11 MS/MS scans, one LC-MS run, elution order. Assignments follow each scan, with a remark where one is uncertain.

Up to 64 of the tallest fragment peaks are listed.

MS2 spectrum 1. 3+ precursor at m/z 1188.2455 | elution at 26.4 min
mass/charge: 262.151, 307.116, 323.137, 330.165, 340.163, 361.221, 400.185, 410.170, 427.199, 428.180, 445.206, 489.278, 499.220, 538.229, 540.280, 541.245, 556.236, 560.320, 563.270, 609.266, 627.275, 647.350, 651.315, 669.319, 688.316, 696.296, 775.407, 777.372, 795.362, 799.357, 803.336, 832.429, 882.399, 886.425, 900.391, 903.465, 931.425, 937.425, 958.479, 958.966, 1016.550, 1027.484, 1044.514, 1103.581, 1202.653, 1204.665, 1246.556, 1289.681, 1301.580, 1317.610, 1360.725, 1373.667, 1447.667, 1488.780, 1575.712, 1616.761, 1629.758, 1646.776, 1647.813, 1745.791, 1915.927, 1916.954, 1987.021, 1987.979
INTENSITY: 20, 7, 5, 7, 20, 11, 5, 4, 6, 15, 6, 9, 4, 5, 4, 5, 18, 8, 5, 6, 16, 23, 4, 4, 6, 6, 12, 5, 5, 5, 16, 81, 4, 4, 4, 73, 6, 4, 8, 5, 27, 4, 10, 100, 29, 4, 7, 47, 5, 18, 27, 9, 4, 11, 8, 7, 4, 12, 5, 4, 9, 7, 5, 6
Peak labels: y2 = 262.151, b3 = 330.165, int PNQ = 340.163, y3 = 361.221, int PSGGE = 428.180, y4 = 489.278, int PSGGEQ = 556.236, y5 = 560.320, y6 = 647.350, b6-H2O = 651.315, b6 = 669.319, y7 = 775.407, y8 = 832.429, y9-NH3 = 886.425, y9 = 903.465, y20²⁺ = 958.479, y10 = 1016.550, y11 = 1103.581, y12 = 1202.653, y13 = 1289.681, y14 = 1360.725, b12 = 1373.667, y15 = 1488.780, b14 = 1575.712, y32²⁺ = 1616.761, b15-NH3 = 1629.758, b15 = 1646.776, y20 = 1915.927, y21 = 1987.021
Potential peptides:
- SLEPNQSNFDKISDAPSGGEQASVSLAGQSAQVSR selected as M+1 (0.99)

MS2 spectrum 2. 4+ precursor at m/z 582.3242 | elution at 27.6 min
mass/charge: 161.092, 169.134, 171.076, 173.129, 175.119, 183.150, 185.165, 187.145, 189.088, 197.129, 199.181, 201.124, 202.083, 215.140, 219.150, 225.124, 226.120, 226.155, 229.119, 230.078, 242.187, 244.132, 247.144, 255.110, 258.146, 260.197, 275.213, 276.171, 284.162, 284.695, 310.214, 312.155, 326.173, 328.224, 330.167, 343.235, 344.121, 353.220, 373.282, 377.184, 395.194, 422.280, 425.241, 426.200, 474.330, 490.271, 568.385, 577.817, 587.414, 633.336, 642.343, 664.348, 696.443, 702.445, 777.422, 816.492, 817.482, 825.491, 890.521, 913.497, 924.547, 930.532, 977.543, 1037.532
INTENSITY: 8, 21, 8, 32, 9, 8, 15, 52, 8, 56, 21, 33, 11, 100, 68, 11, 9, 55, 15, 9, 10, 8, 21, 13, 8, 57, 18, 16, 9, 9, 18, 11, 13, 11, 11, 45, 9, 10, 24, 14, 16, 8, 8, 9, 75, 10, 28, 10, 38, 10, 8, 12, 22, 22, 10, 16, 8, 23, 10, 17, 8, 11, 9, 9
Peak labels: y3²⁺ = 187.145, a2 = 219.150, y2-H2O = 242.187, b2 = 247.144, y2 = 260.197, int LTI-H2O = 310.214, int DIT-H2O = 312.155, int LTI = 328.224, int DIT = 330.167, int NND = 344.121, y3 = 373.282, y4 = 474.330, b4 = 490.271, precursor-H2O⁴⁺ = 577.817, y5 = 587.414, b11-H2O²⁺ = 633.336, b11²⁺ = 642.343, y6 = 702.445, y7 = 816.492, y8-NH3 = 913.497, y8 = 930.532
Potential peptides:
- VFKN[Deamidated]SKYNSLTINNDITLLK (0.70)
- VFKNSKYN[Deamidated]SLTINNDITLLK (0.20)
Localization is not certain.

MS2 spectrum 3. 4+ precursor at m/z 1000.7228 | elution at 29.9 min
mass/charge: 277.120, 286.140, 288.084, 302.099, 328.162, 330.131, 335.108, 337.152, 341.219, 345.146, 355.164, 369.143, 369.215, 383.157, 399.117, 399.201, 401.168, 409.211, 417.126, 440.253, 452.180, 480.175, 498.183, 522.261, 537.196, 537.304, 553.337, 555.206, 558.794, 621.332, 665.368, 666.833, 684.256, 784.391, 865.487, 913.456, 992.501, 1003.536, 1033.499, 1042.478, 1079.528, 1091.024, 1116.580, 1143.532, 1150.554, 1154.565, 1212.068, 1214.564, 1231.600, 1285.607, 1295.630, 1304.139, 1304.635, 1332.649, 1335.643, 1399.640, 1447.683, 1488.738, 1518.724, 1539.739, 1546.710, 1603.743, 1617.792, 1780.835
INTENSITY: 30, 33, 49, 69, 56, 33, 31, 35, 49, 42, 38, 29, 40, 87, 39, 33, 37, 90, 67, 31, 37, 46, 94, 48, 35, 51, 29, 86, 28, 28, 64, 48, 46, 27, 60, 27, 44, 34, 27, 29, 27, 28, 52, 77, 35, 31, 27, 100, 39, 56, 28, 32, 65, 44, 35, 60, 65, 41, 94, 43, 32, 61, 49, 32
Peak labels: int EF = 277.120, b3 = 286.140, int DDG = 288.084, int DGE = 302.099, int VDD = 330.131, int PTGI = 369.215, b4-H2O = 383.157, b4 = 401.168, y3 = 409.211, int DDGE = 417.126, int PTGIA = 440.253, b5-H2O = 498.183, y4 = 537.304, int PTGIAL = 553.337, b6-H2O = 555.206, y9²⁺ = 558.794, y5 = 665.368, y11²⁺ = 666.833, b7-H2O = 684.256, y7 = 865.487, y18²⁺ = 1033.499, y9 = 1116.580, y10 = 1231.600, y23-H2O²⁺ = 1295.630, y23²⁺ = 1304.635, y11 = 1332.649, y12 = 1447.683, y27²⁺ = 1488.738, y13 = 1518.724, y14 = 1617.792
Potential peptides:
- EGVDDGEFSSPTGIALDKDGN[Deamidated]IYVADTDNHSIQKFDK selected as M+1 (0.50)
- EGVDDGEFSSPTGIALDKDGNIYVADTDNHSIQKFDK selected as M+2 (0.40)
Deamidation and a 13C precursor both add about 1 Da.

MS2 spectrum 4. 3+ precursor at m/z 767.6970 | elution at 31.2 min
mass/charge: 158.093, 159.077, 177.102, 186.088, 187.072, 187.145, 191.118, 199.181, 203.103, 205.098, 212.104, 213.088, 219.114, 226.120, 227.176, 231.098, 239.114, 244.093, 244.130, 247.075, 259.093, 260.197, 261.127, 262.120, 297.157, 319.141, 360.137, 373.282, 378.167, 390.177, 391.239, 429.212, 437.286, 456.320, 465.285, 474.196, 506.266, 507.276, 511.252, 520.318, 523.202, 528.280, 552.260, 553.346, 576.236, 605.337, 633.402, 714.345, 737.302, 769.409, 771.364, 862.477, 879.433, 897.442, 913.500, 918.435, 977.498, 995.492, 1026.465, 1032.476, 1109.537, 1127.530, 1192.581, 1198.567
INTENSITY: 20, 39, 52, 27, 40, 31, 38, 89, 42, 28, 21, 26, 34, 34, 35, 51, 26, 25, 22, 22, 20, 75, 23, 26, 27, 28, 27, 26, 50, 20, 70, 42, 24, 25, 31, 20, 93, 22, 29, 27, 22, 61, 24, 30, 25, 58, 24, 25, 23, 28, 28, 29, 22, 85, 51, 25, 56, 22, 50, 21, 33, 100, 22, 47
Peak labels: int NA-CO = 158.093, a2 = 159.077, int GF-CO = 177.102, int NA = 186.088, b2 = 187.072, int TE-CO = 203.103, int GF = 205.098, int TE-H2O = 213.088, int TE = 231.098, int N[Deamidated]AG = 244.093, int DK = 244.130, int DM = 247.075, int EE = 259.093, y2 = 260.197, int FN = 262.120, b3-H2O = 297.157, int GFN = 319.141, int YVD = 378.167, int AGFN = 390.177, y3 = 391.239, b4 = 429.212, y4 = 506.266, b5-NH3 = 511.252, int TEEY = 523.202, b5 = 528.280, b11²⁺ = 552.260, y5 = 605.337, b7 = 714.345, b8 = 771.364, y7-H2O = 879.433, y7 = 897.442, b9 = 918.435, b10 = 1032.476, y9 = 1127.530, y10 = 1198.567
Potential peptides:
- ADKNVN[Deamidated]AGFNAATEEYVDMIK (0.95)

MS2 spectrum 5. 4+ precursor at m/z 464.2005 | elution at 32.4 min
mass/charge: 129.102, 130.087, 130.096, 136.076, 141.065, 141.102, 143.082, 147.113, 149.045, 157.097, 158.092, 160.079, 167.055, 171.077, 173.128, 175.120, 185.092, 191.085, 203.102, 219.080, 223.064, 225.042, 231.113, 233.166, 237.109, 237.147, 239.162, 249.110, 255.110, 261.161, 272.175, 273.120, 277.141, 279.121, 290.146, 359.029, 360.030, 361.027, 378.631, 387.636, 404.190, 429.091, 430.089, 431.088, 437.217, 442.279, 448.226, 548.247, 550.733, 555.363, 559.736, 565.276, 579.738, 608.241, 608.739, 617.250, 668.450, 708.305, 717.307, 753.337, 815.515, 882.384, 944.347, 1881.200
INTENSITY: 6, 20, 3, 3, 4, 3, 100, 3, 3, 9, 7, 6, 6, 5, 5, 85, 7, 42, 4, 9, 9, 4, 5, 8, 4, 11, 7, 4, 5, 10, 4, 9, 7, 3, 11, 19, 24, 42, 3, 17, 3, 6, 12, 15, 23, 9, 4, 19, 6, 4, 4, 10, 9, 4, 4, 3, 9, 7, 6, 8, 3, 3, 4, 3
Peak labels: y1-NH3 = 158.092, y1 = 175.120, a2 = 191.085, b2 = 219.080, y2-NH3 = 273.120, y2 = 290.146, y3 = 437.217, y4-NH3 = 548.247, y9-H2O²⁺ = 550.733, y9²⁺ = 559.736, y4 = 565.276, y10-H2O²⁺ = 608.241, y10-NH3²⁺ = 608.739, y10²⁺ = 617.250, y12-H2O²⁺ = 708.305, y12²⁺ = 717.307, y6 = 753.337
Potential peptides:
- SMTTSLDVVEGMQFDR with a calcium ion in place of two protons (+37.947 Da); the site is not settled (0.90)

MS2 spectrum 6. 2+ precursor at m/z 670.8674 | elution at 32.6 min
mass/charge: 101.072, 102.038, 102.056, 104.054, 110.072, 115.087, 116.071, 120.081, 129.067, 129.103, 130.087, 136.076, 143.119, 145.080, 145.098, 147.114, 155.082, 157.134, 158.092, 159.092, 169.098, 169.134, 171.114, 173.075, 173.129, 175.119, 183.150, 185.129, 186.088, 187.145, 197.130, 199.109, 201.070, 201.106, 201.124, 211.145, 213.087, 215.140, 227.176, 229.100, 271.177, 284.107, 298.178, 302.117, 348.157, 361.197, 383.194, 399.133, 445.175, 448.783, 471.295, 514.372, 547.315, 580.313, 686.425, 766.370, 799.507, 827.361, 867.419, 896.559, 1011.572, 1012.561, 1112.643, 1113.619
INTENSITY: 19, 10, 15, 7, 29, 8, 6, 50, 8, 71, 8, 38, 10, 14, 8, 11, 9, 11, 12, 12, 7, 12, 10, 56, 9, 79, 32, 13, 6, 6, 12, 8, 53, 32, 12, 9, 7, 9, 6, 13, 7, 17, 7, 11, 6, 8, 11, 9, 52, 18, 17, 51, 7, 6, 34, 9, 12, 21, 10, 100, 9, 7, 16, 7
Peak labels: no assignments
Potential peptides: unassigned

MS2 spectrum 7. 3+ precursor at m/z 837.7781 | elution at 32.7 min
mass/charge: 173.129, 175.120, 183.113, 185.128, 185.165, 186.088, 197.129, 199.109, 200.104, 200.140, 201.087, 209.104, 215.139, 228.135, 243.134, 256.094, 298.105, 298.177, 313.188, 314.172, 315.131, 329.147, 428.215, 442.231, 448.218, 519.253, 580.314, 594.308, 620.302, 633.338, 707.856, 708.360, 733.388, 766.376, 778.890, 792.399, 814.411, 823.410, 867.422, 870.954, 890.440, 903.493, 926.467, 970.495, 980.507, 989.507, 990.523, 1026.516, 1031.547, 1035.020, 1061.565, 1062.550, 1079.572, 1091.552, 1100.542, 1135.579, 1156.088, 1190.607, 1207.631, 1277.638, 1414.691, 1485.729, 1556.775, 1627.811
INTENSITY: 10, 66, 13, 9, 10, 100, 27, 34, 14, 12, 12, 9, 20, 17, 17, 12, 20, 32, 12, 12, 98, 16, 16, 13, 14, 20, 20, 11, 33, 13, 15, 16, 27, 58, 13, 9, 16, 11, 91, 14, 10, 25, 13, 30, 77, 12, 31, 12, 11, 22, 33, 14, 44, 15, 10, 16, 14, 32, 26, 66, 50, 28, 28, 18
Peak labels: y1 = 175.120, b2 = 199.109, b3 = 298.177, y4 = 580.314, b11-H2O²⁺ = 594.308, int PVEH[Carbamidomethyl]L = 633.338, b13-NH3²⁺ = 708.360, y6 = 766.376, y7 = 867.422, y8 = 980.507, b9 = 1031.547, y9-H2O = 1061.565, y9-NH3 = 1062.550, y9 = 1079.572, y10-NH3 = 1190.607, y10 = 1207.631
Potential peptides:
- TPVPVEH[Carbamidomethyl]LTSSVQVITGEYIER (0.30)
- TPVPVE[Carbamidomethyl]HLTSSVQVITGEYIER (0.05)
Localization is not certain.

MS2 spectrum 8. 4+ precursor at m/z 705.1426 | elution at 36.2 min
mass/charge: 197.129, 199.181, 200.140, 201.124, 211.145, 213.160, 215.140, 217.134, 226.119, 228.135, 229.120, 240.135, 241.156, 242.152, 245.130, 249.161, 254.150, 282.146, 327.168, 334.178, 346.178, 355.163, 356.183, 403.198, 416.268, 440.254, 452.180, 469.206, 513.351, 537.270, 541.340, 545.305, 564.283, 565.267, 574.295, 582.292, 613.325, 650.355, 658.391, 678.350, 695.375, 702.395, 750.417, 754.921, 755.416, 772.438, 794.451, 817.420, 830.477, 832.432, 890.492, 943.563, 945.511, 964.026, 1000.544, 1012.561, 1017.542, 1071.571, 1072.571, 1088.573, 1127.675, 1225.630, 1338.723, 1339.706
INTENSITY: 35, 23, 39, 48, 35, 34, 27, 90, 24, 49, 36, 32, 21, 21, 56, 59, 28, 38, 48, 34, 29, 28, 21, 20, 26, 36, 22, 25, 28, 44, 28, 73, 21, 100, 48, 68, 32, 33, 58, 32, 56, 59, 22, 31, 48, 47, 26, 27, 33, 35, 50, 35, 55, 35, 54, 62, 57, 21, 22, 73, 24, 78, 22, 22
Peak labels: b2 = 201.124, int GIG = 228.135, a4 = 327.168, int PFT = 346.178, b4 = 355.163, int PFTG = 403.198, b6-H2O = 564.283, b6-NH3 = 565.267, y6 = 574.295, b6 = 582.292, y12²⁺ = 613.325, b7-NH3 = 678.350, b7 = 695.375, y7 = 702.395, y15²⁺ = 754.921, y15²⁺ isotope = 755.416, b8 = 794.451, y8 = 817.420, y18²⁺ = 890.492, y19²⁺ = 964.026, y20²⁺ = 1012.561, y10 = 1017.542, y11 = 1088.573, y12 = 1225.630, y13 = 1338.723
Potential peptides:
- LSN[Ammonia-loss]GLNIVPFTGIGLIHASLDKGTGPSR (0.35)
- LSNGLN[Ammonia-loss]IVPFTGIGLIHASLDKGTGPSR (0.35)
Localization is not certain.

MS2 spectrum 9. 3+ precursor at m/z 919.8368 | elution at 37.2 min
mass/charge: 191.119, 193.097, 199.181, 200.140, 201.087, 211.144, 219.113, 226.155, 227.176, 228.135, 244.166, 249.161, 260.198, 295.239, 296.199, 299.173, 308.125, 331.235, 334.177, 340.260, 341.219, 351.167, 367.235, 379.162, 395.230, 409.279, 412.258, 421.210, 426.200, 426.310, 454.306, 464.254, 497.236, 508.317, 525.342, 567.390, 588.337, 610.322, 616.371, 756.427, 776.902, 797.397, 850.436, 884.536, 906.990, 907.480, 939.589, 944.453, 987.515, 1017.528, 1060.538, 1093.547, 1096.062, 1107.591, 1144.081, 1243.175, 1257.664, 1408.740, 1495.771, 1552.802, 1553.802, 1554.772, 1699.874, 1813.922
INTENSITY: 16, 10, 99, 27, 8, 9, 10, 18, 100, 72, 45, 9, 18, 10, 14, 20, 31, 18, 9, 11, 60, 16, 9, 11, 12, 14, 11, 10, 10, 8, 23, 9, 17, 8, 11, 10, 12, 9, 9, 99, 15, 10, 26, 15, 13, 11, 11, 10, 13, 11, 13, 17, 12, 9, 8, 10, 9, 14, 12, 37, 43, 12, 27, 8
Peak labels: a2 = 199.181, int IN-CO = 200.140, int AE = 201.087, int KP = 226.155, b2 = 227.176, int IN = 228.135, y2 = 260.198, int NLA = 299.173, int SGY = 308.125, y3 = 331.235, int GYL = 334.177, b3 = 340.260, int LIN = 341.219, int ASGY = 379.162, int INLA = 412.258, int SGYL = 421.210, int PAGAE = 426.200, a4 = 426.310, b4 = 454.306, int PAGAEA = 497.236, b5 = 567.390, y6 = 588.337, y8 = 756.427, y16²⁺ = 776.902, y17²⁺ = 850.436, y9 = 884.536, y18²⁺ = 906.990, y21²⁺ = 1060.538, y22²⁺ = 1096.062, y23-NH3²⁺ = 1144.081, y25-NH3²⁺ = 1257.664, y14 = 1408.740, y15 = 1495.771, y16 = 1552.802, y16 isotope = 1553.802, y17 = 1699.874
Potential peptides:
- LLINLASGYLFGSGED[Dehydrated]QLKPAGAEALK (0.70)
- LLINLASGYLFGSGE[Dehydrated]DQLKPAGAEALK (0.15)
Localization is not certain.

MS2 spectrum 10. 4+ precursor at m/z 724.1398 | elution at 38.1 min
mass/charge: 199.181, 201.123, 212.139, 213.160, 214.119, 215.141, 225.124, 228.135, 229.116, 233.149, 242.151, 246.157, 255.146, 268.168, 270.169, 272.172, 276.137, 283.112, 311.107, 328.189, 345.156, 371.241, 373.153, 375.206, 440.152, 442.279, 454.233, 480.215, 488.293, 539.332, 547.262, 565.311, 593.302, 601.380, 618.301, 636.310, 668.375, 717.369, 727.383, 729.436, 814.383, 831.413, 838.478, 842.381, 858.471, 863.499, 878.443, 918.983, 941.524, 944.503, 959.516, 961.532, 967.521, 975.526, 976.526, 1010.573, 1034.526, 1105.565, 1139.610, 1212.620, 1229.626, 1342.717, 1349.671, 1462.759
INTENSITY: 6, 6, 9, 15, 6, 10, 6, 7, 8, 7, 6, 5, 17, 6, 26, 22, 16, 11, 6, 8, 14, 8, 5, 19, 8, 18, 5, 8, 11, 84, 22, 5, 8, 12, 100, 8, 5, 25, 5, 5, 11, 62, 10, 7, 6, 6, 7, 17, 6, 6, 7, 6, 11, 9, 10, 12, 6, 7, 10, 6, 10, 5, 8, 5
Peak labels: b2-CH4SO = 212.139, int VI = 213.160, int NV = 214.119, int TL = 215.141, int IN = 228.135, int LQ = 242.151, y2 = 246.157, b2 = 276.137, int AD[Dehydrated]GF = 373.153, b3 = 375.206, b4 = 488.293, y5 = 547.262, b5 = 601.380, y6 = 618.301, y7 = 717.369, b6 = 729.436, y8-NH3 = 814.383, y8 = 831.413, b7 = 858.471, b17²⁺ = 918.983, b8-H2O = 941.524, y9 = 944.503, b8 = 959.516, b18²⁺ = 975.526, y12-NH3 = 1212.620, y12 = 1229.626, y13 = 1342.717, y14-NH3 = 1462.759
Potential peptides:
- M[Oxidation]KVILQETLEGVGHLGDLINVAD[Dehydrated]GFAR (0.85)

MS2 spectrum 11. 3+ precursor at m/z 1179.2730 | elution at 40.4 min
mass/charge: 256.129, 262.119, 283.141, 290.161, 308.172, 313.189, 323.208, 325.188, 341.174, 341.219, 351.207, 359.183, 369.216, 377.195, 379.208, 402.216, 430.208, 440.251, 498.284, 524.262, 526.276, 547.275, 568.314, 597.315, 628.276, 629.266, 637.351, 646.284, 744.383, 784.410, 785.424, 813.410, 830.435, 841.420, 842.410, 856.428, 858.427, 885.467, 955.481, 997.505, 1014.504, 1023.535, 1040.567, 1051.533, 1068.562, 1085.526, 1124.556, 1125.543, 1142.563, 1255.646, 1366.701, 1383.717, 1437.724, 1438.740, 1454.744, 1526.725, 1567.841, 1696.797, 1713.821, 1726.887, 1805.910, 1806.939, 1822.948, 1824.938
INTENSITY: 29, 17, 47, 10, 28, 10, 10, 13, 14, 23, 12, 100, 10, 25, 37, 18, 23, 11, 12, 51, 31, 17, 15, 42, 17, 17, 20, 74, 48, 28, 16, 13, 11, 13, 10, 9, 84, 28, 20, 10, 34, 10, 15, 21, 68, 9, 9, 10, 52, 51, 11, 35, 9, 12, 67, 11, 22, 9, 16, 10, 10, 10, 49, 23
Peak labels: int PGT = 256.129, int FN = 262.119, int PAN = 283.141, b3-H2O = 290.161, b3 = 308.172, int IAQ = 313.189, int NPI = 325.188, y2-H2O = 359.183, int PGTI = 369.216, y2 = 377.195, b4 = 379.208, int AFNP = 430.208, int PGTIA = 440.251, a5 = 498.284, y3 = 524.262, b5 = 526.276, int PGTIAQ = 568.314, b6 = 597.315, y4 = 637.351, int PANFTD = 646.284, b7 = 744.383, y5 = 784.410, a8 = 830.435, b8 = 858.427, y6 = 885.467, b9 = 955.481, y7 = 1014.504, a10 = 1040.567, b10-NH3 = 1051.533, b10 = 1068.562, y8-H2O = 1124.556, y8-NH3 = 1125.543, y8 = 1142.563, y9 = 1255.646, y10 = 1383.717, y11-NH3 = 1437.724, y11 = 1454.744, y12 = 1567.841, y15-NH3 = 1805.910, y15 = 1822.948
Potential peptides:
- GLHAFAFNPIPANFTDPGTIAQLQETFIFW[Oxidation]R (0.75)

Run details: This one is from Nitrospira moscoviensis. Recorded for this sample: strain: M-1; genome: NZ_CP011801.1; material: cells; medium: NOB mineral salts medium with nitrite; setting: membrane bioreactor, steady state; extract: membrane protein fraction (DDM solubilised). Digestion: trypsin. Instrument = Q Exactive.